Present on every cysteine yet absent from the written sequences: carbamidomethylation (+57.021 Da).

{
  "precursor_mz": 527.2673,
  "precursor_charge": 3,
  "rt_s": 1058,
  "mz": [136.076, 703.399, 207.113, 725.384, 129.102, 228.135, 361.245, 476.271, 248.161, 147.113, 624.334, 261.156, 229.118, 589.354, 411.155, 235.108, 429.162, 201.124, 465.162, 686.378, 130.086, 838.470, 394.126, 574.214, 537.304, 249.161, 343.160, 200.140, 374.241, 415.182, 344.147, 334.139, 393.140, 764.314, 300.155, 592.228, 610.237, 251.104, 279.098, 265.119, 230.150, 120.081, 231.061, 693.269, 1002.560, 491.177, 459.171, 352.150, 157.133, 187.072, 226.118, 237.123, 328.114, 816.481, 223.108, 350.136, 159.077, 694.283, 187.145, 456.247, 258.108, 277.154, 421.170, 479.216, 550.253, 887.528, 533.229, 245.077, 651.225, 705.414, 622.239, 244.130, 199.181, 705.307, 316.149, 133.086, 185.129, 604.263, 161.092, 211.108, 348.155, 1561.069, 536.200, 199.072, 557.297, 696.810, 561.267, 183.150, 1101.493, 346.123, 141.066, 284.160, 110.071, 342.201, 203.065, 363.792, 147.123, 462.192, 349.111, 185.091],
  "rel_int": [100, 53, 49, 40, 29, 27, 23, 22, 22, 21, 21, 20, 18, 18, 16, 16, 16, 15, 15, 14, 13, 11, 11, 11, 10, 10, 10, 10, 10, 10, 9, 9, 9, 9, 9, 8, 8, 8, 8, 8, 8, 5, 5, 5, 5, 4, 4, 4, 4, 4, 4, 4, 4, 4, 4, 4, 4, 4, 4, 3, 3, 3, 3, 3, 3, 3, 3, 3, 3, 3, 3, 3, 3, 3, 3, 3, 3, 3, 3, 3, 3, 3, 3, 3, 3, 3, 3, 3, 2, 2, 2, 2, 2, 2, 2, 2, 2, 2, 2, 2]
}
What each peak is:
147.113: y1 +K
248.161: y2 +T
361.245: y3 +L
476.271: y4 +D
589.354: y5 +L
703.399: y6 +N
816.481: y7 +L
887.528: y8 +A
1002.560: y9 +D
235.108: b2 +AY
350.136: b3 +D
465.162: b4 +D
693.269: b6 +ID
764.314: b7 +A
129.102: y1-H2O
130.086: y1-NH3
230.150: y2-H2O
686.378: y6-NH3
207.113: a2
157.133: int(AL-CO)
159.077: int(DA-CO)
185.129: int(AL)
187.072: int(DA)
200.140: int(LN-CO)
201.124: int(DI-CO)
203.065: int(DD-CO)
228.135: int(LN)
229.118: int(DI)
231.061: int(DD)
251.104: int(YD-CO)
279.098: int(YD)
300.155: int(IDA)
342.201: int(LDL)
343.160: int(NLD)
344.147: int(DDI)
394.126: int(YDD)
415.182: int(DIDA)
456.247: int(LNLD)
459.171: int(DDID)
136.076: Y immonium
Candidate peptides:
- AYDDIDALNLDLTK (prob. 99%)
Mods: none; Formula: C69H110N16O26; Theoretical neutral mass: 1578.7777 Da; Backbone bonds with an ion: 12 of 13; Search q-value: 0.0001; Order not fixed by the main ion series: A1-Y2

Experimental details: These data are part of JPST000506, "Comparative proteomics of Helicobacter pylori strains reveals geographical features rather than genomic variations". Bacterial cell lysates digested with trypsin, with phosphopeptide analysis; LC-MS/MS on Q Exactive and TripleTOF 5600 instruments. Sample details: organism: Helicobacter pylori. Digested with trypsin.